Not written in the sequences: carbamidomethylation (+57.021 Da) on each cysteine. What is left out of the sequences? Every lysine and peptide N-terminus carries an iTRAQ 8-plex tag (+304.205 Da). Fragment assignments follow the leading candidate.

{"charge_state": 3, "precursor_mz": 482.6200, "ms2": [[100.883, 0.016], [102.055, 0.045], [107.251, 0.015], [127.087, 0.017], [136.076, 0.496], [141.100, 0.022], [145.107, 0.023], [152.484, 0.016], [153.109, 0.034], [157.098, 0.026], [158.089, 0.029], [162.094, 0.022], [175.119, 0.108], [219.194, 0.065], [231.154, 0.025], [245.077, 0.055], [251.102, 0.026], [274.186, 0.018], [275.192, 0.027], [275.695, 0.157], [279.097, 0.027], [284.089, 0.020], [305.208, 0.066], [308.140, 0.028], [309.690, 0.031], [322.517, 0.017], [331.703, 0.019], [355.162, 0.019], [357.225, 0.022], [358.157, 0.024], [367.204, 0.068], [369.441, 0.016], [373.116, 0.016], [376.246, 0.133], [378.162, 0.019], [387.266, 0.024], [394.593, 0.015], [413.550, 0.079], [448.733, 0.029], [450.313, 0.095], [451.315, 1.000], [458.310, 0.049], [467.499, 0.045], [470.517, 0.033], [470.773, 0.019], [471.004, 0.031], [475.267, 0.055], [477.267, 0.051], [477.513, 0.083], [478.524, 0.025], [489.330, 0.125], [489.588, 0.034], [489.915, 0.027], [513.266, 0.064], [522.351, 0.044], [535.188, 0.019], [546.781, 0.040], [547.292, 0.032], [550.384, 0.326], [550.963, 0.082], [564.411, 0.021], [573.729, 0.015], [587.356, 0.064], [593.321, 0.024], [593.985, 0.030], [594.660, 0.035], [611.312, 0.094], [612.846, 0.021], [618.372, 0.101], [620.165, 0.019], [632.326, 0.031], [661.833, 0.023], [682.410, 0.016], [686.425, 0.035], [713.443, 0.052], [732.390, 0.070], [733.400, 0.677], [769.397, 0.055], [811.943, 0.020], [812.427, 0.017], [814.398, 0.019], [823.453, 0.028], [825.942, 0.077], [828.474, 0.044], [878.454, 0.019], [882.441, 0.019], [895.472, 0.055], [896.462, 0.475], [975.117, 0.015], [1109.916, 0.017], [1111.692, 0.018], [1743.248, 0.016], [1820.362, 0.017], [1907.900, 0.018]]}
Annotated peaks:
- y1 +K, 451.315
- y2 +V, 550.384
- y2++, 275.695
- y3 +Y, 713.443
- y3++, 357.225
- y4 +D, 828.474
- b1 +A, 376.246
- b2 +L, 489.330
- b3 +E, 618.372
- b4 +D, 733.400
- b5 +Y, 896.462
- b5-H2O, 878.454
- int ED, 245.077
- int DY-CO, 251.102
- int DY, 279.097
- int LED, 358.157
- int DYV, 378.162
- imm E, 102.055
- imm Y, 136.076
- tag ion, 305.208
First choice: ALEDYVK
Confidence: 99%
Modifications: only the fixed ones | Chemical formula: C52[13C]14H108N14[15N]2O19 | Calculated mass: 1444.8387 Da | Intensity explained: 60% | Cleavages seen: 6 of 6 | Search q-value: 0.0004 | From protein: Acetyl-coa carboxylase (ACC1, B7G7S4) | Protein's organism: Phaeodactylum tricornutum | Order not fixed by the main ion series: none

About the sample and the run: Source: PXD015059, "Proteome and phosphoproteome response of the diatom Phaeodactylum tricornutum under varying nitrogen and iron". The sample comes from Phaeodactylum tricornutum. Conditions of this sample: material: cells. Proteins were subjected to digestion with trypsin. The data come from LTQ Orbitrap Velos.